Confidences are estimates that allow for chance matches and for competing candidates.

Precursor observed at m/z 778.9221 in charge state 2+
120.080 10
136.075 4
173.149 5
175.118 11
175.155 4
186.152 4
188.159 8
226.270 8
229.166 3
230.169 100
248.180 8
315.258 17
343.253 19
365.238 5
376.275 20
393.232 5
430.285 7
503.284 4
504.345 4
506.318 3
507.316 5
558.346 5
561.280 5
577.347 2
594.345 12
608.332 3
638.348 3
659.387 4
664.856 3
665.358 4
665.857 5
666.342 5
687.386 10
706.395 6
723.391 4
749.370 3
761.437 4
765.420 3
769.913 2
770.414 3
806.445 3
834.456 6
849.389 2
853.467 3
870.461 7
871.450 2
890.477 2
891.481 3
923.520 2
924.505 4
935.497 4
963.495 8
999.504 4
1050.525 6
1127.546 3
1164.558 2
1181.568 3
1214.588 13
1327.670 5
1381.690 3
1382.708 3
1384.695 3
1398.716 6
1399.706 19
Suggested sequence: [+229.1629]-ISQEFESMK[+229.1629] - high, 99%
Formula: C63[13C]8H115N13[15N]2O21S
Monoisotopic mass: 1555.8322 Da
Precursor error: -1.6 ppm
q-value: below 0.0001
Measured neutral mass: 1555.830 Da
Stretches of unproven order: none
Peaks accounted for:
| m/z | ion |
|---|---|
| 376.275 | y1 |
| 507.316 | y2 |
| 594.345 | y3 |
| 723.391 | y4 |
| 870.461 | y5 |
| 999.504 | y6 |
| 1127.546 | y7 |
| 1214.588 | y8 |
| 343.253 | b1 |
| 430.285 | b2 |
| 558.346 | b3 |
| 687.386 | b4 |
| 834.456 | b5 |
| 963.495 | b6 |
| 1050.525 | b7 |
| 1181.568 | b8 |
| 315.258 | a1 |
| 659.387 | a4 |
| 935.497 | a6 |
| 769.913 | precursor-H2O++ |
| 770.414 | precursor-NH3++ |
| 120.080 | immonium F |
| 230.169 | tag ion |

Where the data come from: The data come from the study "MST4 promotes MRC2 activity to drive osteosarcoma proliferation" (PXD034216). The sample material stems from Homo sapiens. Sample conditions: strain: SaOS-2; material: osteosarcoma cells; tmt mix: MST4 overexpression and empty vector control, three replicates each. Cleaved with trypsin. Instrument: Orbitrap Fusion; fragmentation: HCD.